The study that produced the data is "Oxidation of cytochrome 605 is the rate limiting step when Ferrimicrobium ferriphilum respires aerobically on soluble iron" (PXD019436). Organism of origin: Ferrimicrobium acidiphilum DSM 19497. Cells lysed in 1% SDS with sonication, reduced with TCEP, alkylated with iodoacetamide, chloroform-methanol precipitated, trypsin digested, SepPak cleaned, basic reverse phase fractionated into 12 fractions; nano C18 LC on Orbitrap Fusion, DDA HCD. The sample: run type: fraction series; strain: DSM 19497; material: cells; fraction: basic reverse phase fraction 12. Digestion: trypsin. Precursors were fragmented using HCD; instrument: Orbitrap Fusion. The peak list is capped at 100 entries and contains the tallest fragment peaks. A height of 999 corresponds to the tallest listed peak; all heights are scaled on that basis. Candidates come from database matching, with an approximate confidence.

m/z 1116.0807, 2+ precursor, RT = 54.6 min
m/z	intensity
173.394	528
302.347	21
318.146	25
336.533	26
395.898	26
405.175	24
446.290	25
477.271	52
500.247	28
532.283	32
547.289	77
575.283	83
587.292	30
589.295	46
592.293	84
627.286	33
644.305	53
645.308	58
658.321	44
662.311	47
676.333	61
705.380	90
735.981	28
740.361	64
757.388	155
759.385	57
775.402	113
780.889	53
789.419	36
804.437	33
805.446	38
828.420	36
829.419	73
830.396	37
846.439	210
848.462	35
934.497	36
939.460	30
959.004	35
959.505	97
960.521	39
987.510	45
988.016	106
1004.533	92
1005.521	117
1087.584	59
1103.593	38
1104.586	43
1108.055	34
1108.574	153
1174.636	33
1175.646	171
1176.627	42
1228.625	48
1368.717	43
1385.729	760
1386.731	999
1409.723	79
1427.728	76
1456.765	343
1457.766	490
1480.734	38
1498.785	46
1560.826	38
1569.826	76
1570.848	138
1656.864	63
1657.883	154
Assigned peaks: 477.271 [y4], 592.293 [y5], 705.380 [y6], 804.437 [y7], 1004.533 [y9], 1103.593 [y10], 1174.636 [y11], 1385.729 [y13], 1456.765 [y14], 1569.826 [y15], 1656.864 [y16], 959.004 [y18++], 987.510 [y19++], 575.283 [b5], 662.311 [b6], 775.402 [b7], 846.439 [b8], 1427.728 [b14], 1368.717 [y13-NH3], 644.305 [b6-H2O], 757.388 [b7-H2O], 828.420 [b8-H2O], 1409.723 [b14-H2O], 547.289 [a5], 318.146 [int(GPY)], 405.175 [int(SGPY)], 1386.731 [y13 isotope], 1457.766 [y14 isotope]
Plausible peptides:
* [Carbamidomethyl]-LSGPYSLAPNAVAEVIDTQTK: moderate, 65%
* something unlisted: very low, 35%